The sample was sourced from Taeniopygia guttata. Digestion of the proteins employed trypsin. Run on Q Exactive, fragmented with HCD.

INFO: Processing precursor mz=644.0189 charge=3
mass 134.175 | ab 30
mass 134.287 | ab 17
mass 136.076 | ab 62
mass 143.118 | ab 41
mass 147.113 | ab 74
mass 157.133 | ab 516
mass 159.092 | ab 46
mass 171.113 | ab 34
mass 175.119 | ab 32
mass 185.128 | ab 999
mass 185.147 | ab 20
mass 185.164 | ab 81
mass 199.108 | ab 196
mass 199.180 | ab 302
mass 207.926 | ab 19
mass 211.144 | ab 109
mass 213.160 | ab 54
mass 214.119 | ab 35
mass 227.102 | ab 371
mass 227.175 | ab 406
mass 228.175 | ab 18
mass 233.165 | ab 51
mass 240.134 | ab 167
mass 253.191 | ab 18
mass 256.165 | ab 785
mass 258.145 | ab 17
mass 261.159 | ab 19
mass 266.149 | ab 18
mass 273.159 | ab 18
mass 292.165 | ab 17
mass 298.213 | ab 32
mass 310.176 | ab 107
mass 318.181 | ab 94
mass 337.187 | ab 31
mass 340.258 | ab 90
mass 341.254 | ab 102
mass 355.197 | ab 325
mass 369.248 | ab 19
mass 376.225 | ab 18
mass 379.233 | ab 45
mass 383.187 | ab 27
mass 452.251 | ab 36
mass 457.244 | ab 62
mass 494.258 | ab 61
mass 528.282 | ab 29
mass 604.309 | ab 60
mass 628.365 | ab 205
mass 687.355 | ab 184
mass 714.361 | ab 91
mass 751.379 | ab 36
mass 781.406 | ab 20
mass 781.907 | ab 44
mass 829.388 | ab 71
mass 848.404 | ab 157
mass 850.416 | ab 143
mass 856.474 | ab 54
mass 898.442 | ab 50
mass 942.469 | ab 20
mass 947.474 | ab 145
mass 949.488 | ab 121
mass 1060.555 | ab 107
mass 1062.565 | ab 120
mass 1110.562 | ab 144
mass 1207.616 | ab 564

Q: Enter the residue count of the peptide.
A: Peptide length = 17 residues.

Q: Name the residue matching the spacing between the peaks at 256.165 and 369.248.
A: The step is 113.083; leucine or isoleucine (L/I) has residue mass 113.084 and matches it.

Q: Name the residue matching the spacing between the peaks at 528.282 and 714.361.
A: For a gap of 186.079, the match is tryptophan (W), with residue mass 186.079.

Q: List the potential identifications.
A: {"LAALPEKPPAIDWAFYK": "99%"}

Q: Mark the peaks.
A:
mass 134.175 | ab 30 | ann unknown
mass 134.287 | ab 17 | ann unknown
mass 136.076 | ab 62 | ann immonium Y
mass 143.118 | ab 41 | ann unknown
mass 147.113 | ab 74 | ann y1
mass 157.133 | ab 516 | ann a2
mass 159.092 | ab 46 | ann immonium W
mass 171.113 | ab 34 | ann unknown
mass 175.119 | ab 32 | ann unknown
mass 185.128 | ab 999 | ann b2
mass 185.147 | ab 20 | ann unknown
mass 185.164 | ab 81 | ann unknown
mass 199.108 | ab 196 | ann internal PE-CO
mass 199.180 | ab 302 | ann unknown
mass 207.926 | ab 19 | ann unknown
mass 211.144 | ab 109 | ann internal LP
mass 213.160 | ab 54 | ann unknown
mass 214.119 | ab 35 | ann unknown
mass 227.102 | ab 371 | ann internal PE
mass 227.175 | ab 406 | ann unknown
mass 228.175 | ab 18 | ann unknown
mass 233.165 | ab 51 | ann unknown
mass 240.134 | ab 167 | ann internal EK-H2O
mass 253.191 | ab 18 | ann unknown
mass 256.165 | ab 785 | ann b3
mass 258.145 | ab 17 | ann internal EK
mass 261.159 | ab 19 | ann unknown
mass 266.149 | ab 18 | ann internal PPA
mass 273.159 | ab 18 | ann unknown
mass 292.165 | ab 17 | ann y2-H2O
mass 298.213 | ab 32 | ann unknown
mass 310.176 | ab 107 | ann y2
mass 318.181 | ab 94 | ann unknown
mass 337.187 | ab 31 | ann internal PEK-H2O
mass 340.258 | ab 90 | ann unknown
mass 341.254 | ab 102 | ann a4
mass 355.197 | ab 325 | ann internal PEK
mass 369.248 | ab 19 | ann b4
mass 376.225 | ab 18 | ann unknown
mass 379.233 | ab 45 | ann internal PPAI
mass 383.187 | ab 27 | ann unknown
mass 452.251 | ab 36 | ann internal PEKP
mass 457.244 | ab 62 | ann y3
mass 494.258 | ab 61 | ann internal PPAID
mass 528.282 | ab 29 | ann y4
mass 604.309 | ab 60 | ann y10++
mass 628.365 | ab 205 | ann unknown
mass 687.355 | ab 184 | ann unknown
mass 714.361 | ab 91 | ann y5
mass 751.379 | ab 36 | ann unknown
mass 781.406 | ab 20 | ann y13++
mass 781.907 | ab 44 | ann unknown
mass 829.388 | ab 71 | ann y6
mass 848.404 | ab 157 | ann unknown
mass 850.416 | ab 143 | ann unknown
mass 856.474 | ab 54 | ann unknown
mass 898.442 | ab 50 | ann unknown
mass 942.469 | ab 20 | ann y7
mass 947.474 | ab 145 | ann unknown
mass 949.488 | ab 121 | ann unknown
mass 1060.555 | ab 107 | ann unknown
mass 1062.565 | ab 120 | ann unknown
mass 1110.562 | ab 144 | ann y9
mass 1207.616 | ab 564 | ann y10
Likely also present: LLIVYPWTQR/2 at m/z 644.87, with y1 175.119; b2 227.175; b3 340.258; y5 687.355; y6 850.416; y7 949.488; y8 1062.565